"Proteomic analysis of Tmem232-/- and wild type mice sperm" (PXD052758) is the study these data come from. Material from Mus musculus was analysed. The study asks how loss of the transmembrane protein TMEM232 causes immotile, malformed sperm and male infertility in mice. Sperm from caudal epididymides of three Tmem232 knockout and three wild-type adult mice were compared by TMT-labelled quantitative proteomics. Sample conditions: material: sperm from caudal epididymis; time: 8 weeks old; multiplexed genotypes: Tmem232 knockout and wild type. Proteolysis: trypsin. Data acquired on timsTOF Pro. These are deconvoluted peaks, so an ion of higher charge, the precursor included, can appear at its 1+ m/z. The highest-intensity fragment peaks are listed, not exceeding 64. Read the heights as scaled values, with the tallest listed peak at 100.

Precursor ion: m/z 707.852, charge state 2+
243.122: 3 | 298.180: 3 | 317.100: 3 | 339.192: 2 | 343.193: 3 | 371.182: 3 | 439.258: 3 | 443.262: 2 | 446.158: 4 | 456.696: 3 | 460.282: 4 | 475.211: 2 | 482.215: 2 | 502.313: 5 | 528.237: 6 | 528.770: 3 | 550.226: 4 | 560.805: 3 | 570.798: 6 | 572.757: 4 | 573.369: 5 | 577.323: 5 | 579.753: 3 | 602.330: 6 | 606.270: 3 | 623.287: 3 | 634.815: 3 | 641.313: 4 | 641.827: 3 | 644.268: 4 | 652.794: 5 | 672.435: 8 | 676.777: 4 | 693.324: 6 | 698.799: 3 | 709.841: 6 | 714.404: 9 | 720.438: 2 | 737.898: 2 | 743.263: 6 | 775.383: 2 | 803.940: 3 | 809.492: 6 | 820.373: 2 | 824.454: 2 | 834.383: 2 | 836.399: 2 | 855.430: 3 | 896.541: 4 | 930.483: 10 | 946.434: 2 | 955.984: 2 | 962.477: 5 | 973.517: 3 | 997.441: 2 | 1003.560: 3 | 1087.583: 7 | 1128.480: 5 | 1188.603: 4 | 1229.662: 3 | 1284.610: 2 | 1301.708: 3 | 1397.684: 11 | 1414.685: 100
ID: (pyro)-QYDESHVITALR
Confidence in the match: 90%
PTMs: cyclisation to pyroglutamate on the N-terminus; Molecular formula: C62H95N17O21; Intensity explained: 39%; Backbone bonds with an ion: 5 of 11; Stretches of unproven order: Q1-Y2, D3-S5, T9-R12
Peak labels: y4-NH3 = 443.262; y4 = 460.282; y10^2 = 570.798; y5 = 573.369; y6 = 672.435; b6 = 743.263; y7 = 809.492; precursor = 1414.685